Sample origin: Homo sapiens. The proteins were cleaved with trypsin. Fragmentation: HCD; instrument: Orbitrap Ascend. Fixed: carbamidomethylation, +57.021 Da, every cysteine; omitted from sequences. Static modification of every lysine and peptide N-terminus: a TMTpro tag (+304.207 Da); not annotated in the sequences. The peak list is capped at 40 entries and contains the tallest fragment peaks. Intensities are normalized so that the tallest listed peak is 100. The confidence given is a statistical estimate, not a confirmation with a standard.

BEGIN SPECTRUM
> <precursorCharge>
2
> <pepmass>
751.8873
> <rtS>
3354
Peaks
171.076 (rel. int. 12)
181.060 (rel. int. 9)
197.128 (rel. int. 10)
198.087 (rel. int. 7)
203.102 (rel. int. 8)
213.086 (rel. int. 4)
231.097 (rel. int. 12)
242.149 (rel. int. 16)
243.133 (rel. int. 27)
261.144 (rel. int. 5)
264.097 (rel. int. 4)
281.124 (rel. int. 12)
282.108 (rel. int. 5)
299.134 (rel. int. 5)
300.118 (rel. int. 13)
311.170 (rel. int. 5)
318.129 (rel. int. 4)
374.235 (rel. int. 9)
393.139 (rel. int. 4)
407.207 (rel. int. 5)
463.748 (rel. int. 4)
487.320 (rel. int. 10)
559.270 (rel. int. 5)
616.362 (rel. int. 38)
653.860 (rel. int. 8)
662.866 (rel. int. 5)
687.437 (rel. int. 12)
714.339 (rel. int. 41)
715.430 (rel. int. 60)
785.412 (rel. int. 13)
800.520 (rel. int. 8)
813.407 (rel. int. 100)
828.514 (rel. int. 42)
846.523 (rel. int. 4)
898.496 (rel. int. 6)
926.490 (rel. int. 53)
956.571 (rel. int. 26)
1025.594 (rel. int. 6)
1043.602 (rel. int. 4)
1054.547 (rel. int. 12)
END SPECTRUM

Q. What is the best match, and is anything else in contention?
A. S(ph)LEVIQSTEL (confidence 99%)

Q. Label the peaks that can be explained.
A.
813.41: b4
715.43: b4-H3PO4
926.49: b5
828.51: b5-H3PO4
714.34: b3
616.36: b3-H3PO4
243.13: y2-H2O
956.57: b6-H3PO4
242.15: internal IQ
300.12: internal STE-H2O
785.41: a4
231.10: internal TE
1054.55: b6
487.32: b2-H3PO4
203.10: internal TE-CO
898.50: a5
559.27: y5-H2O
261.14: y2
213.09: internal TE-H2O
1043.60: b7-H3PO4
318.13: internal STE

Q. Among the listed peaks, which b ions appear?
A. b3, b4, b5 and b6.